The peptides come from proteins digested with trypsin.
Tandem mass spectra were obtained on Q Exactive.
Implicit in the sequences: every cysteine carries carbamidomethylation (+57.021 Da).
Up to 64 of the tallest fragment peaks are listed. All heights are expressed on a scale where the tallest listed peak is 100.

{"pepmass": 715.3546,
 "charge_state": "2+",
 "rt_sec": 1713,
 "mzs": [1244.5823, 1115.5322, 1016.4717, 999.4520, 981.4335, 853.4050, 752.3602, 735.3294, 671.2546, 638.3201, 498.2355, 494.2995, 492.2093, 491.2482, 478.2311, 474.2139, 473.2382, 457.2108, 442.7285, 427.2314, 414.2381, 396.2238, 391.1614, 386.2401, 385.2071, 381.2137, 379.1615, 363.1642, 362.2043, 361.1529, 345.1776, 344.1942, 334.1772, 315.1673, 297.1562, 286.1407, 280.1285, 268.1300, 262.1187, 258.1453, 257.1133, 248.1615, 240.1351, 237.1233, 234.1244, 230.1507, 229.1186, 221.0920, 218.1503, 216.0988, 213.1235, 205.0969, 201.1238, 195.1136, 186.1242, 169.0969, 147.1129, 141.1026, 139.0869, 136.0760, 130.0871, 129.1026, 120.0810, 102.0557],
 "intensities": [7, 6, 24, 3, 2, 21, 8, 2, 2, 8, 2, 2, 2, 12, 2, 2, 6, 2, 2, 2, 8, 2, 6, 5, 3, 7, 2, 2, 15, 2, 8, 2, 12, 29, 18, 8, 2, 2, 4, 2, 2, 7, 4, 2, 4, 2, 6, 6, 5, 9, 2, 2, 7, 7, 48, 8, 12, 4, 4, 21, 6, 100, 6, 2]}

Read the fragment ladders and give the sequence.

The 2+ precursor at m/z 715.3546 corresponds to a neutral mass of 1428.695 Da.

y series, C-terminal residue first, counted from water plus a proton (19.018):
y1 147.1129: +128.0951 = K
y2 248.1615: +101.0486 = T
y3 362.2043: +114.0428 = N
y4 491.2482: +129.0439 = E
y5 638.3201: +147.0719 = F
y6 752.3602: +114.0401 = N
y7 853.4050: +101.0448 = T
y8 1016.4717: +163.0667 = Y
y9 1115.5322: +99.0605 = V
y10 1244.5823: +129.0501 = E
Beyond the last y ion, up to the whole peptide (MH+): 185.12 = a mass that would fit G + K

The b ladder begins at 1.007 (a proton) and is read from the N-terminus:
b2 186.1242: +185.1169 = a mass that would fit G + K
b3 315.1673: +129.0431 = E
b4 414.2381: +99.0708 = V

The steps fix (185.1169 Da)EVYTNFENTK, where a mass stands for residues that they leave open.

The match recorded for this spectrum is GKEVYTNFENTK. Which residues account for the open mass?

- GK: calculated 185.116, observed 185.1169
Its calculated mass is 1428.689 Da, and the precursor gives 1428.695.

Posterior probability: 0.99
Assigned peaks:
Imm-E 102.0557
Imm-F 120.0810
y1-H2O 129.1026
y1-NH3 130.0871
Imm-Y 136.0760
y1 147.1129
b2-NH3 169.0969
b2 186.1242
int(EV-CO) 201.1238
int(TN) 216.0988
int(EV) 229.1186
y2-H2O 230.1507
int(NF-CO) 234.1244
int(KE-H2O) 240.1351
y2 248.1615
int(KE) 258.1453
int(NF) 262.1187
b3-H2O 297.1562
b3 315.1673
y3-H2O 344.1942
y3-NH3 345.1776
int(YTN-H2O) 361.1529
y3 362.2043
int(YTN) 379.1615
a4 386.2401
int(NFE) 391.1614
b4-H2O 396.2238
b4 414.2381
y4-H2O 473.2382
int(VYTN) 478.2311
y4 491.2482
int(TNFE) 492.2093
y5 638.3201
y6-NH3 735.3294
y6 752.3602
y7 853.4050
y8-NH3 999.4520
y8 1016.4717
y9 1115.5322
y10 1244.5823